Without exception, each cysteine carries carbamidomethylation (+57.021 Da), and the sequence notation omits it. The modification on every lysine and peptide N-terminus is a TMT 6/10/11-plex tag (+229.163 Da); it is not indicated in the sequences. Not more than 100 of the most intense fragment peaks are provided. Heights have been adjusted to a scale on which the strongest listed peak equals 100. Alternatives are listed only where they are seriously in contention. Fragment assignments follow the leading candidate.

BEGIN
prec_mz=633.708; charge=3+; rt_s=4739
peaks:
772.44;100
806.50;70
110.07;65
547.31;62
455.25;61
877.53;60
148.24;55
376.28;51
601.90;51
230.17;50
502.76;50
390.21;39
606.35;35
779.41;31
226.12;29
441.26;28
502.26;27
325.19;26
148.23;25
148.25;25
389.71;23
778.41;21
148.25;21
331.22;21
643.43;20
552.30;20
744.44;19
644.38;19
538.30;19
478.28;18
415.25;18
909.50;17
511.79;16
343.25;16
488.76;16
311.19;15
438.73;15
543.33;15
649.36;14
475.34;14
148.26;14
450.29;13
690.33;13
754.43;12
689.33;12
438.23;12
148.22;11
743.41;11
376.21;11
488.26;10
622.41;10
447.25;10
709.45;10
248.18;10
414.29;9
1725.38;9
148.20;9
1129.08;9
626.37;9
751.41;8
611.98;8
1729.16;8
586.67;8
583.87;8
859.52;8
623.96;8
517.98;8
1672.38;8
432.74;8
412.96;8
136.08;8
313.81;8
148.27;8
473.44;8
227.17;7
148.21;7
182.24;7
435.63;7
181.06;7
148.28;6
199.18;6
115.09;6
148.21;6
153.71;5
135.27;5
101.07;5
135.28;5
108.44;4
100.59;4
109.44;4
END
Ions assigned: 101.07 = immonium Q | 110.07 = immonium H | 230.17 = cleaved tag | 343.25 = b1 | 376.28 = y1 | 414.29 = b2 | 455.25 = b6++ | 475.34 = y2 | 511.79 = b7++ | 543.33 = b3 | 547.31 = b8++ | 622.41 = y3 | 626.37 = b4-H2O | 644.38 = b4 | 709.45 = y4 | 743.41 = y11++ | 744.44 = a5 | 754.43 = b5-H2O | 772.44 = b5 | 806.50 = y5 | 859.52 = y6-H2O | 877.53 = y6 | 909.50 = b6
Candidate: LAETQHIAPSFVK (0.99)
Modified residues: only the fixed ones
Elemental formula: C82[13C]8H145N19[15N]2O23
Calculated mass: 1898.1031 Da
Explained intensity: 41%
Source protein: AAA+ ATPase domain-containing protein (YME1L1, A0ABI7YY45)
Residues: 167-179
Observed mass: 1898.102 Da
Order taken from the database: none

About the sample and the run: This sample is of Felis catus origin. Recorded for this sample: material: kidney medulla. Cleaved with trypsin. Note that the instrument was Orbitrap Fusion Lumos.